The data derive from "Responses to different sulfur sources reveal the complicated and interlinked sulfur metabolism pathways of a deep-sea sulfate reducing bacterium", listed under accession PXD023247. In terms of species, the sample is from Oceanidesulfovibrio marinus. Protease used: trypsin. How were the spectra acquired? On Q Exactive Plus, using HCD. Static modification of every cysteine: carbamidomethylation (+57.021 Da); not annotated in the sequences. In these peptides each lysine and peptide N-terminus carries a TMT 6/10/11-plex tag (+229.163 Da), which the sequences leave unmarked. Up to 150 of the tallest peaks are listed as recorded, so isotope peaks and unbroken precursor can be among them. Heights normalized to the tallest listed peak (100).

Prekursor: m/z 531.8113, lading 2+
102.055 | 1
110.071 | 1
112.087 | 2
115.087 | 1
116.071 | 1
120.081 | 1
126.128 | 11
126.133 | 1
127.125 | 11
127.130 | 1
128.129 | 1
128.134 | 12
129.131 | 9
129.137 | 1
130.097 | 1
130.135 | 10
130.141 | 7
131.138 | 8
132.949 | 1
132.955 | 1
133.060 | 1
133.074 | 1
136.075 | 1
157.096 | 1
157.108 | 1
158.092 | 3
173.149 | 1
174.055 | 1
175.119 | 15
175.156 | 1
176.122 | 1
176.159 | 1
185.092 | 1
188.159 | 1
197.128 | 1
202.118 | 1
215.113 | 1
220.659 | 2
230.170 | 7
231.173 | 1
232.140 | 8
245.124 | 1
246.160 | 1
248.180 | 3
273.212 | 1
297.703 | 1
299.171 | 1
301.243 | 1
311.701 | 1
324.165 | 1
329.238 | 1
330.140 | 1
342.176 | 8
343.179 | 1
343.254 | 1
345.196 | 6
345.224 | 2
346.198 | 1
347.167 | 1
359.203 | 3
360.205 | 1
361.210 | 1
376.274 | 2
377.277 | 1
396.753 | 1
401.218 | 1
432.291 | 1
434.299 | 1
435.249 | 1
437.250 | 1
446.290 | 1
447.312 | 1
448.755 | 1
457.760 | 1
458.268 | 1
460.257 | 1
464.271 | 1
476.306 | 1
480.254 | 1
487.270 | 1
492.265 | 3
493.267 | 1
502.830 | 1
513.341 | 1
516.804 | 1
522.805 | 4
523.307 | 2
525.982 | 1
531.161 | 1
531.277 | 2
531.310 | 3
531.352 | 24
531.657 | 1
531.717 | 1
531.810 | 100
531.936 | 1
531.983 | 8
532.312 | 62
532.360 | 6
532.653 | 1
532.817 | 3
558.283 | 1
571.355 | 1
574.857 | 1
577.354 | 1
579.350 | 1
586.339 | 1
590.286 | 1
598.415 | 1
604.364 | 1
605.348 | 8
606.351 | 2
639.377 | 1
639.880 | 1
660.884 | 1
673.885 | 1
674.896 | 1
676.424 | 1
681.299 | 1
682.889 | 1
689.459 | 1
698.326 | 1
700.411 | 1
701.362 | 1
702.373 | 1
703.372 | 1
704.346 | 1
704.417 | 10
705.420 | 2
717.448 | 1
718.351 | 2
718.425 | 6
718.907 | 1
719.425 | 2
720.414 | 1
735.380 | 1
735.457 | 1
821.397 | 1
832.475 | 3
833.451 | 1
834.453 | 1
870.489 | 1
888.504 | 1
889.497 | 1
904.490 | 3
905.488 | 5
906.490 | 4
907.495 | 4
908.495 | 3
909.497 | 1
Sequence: DFLVPSR, probable, 95%
Theoretical neutral mass: 1061.6072 Da
Precursor error: +0.8 ppm
Bonds covered: 5 of 6
From protein: Aspartate--tRNA(Asp/Asn) ligase (aspS, A0A6P1ZJT6)
Location: 205-211
Species: Oceanidesulfovibrio marinus
Observed mass: 1061.608 Da
Fragment ions: 175.119 -> y1 +R | 359.203 -> y3 +PS | 458.268 -> y4 +V | 571.355 -> y5 +L | 718.425 -> y6 +F | 345.196 -> b1 +D | 492.265 -> b2 +F | 605.348 -> b3 +L | 704.417 -> b4 +V | 888.504 -> b6 +PS | 157.108 -> y1-H2O | 158.092 -> y1-NH3 | 245.124 -> y2-NH3 | 342.176 -> y3-NH3 | 700.411 -> y6-H2O | 870.489 -> b6-H2O | 464.271 -> a2 | 577.354 -> a3 | 676.424 -> a4 | 522.805 -> p-H2O²⁺ | 531.810 -> p²⁺ | 157.096 -> internal PS-CO | 185.092 -> internal PS | 197.128 -> internal VP | 112.087 -> imm(R-NH3) | 120.081 -> imm(F) | 230.170 -> tag ion | 126.128 -> reporter ion | 126.133 -> reporter ion | 127.125 -> reporter ion | 127.130 -> reporter ion | 128.129 -> reporter ion | 128.134 -> reporter ion | 129.131 -> reporter ion | 129.137 -> reporter ion | 130.135 -> reporter ion | 130.141 -> reporter ion | 131.138 -> reporter ion | 176.122 -> y1 M+1 | 231.173 -> tag ion M+1 | 343.179 -> y3-NH3 M+1 | 346.198 -> b1 M+1 | 360.205 -> y3 M+1 | 493.267 -> b2 M+1 | 523.307 -> p-H2O²⁺ M+1 | 532.312 -> p²⁺ M+1 | 532.817 -> p²⁺ M+2 | 606.351 -> b3 M+1 | 705.420 -> b4 M+1 | 719.425 -> y6 M+1